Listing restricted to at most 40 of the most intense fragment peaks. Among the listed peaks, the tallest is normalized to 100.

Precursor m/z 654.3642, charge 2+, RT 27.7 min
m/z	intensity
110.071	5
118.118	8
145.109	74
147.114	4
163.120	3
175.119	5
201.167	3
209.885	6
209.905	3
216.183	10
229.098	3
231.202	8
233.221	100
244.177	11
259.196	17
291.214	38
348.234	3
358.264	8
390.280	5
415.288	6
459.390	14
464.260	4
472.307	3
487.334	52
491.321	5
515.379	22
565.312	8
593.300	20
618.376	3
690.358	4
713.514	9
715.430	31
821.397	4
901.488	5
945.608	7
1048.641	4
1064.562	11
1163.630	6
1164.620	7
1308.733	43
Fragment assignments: cleaved tag 145.109 | y3 487.334 | y1 291.214 | y5 715.430 | b4 593.300 | y8 1064.562 | b1 244.177 | a1 216.183 | a4 565.312 | y2 390.280 | y7 901.488 | b3 464.260 | b6 821.397 | b5 690.358 | y4 618.376
Sequence: [+144.1021]-VYGEPMPVK[+144.1021] [99%]
Elemental formula: C55[13C]6H98N12[15N]2O15S
Precursor mass error: -4.6 ppm
Matched intensity: 48%
Backbone bonds with an ion: 8 of 8
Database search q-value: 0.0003
Precursor neutral mass: 1306.714 Da
Stretches of unproven order: none

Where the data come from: Species listed for the study: Triticum aestivum and Triticum turgidum subsp. durum. Experimental condition: material: wholemeal flour (grain); extract: total extractable protein (50% 1-propanol, Tris-HCl, DTT), tryptic peptides; itraq mix: control cultivar (114, 116) and ATI-silenced line (115, 117). The digestion used trypsin. Data acquired on Q Exactive HF.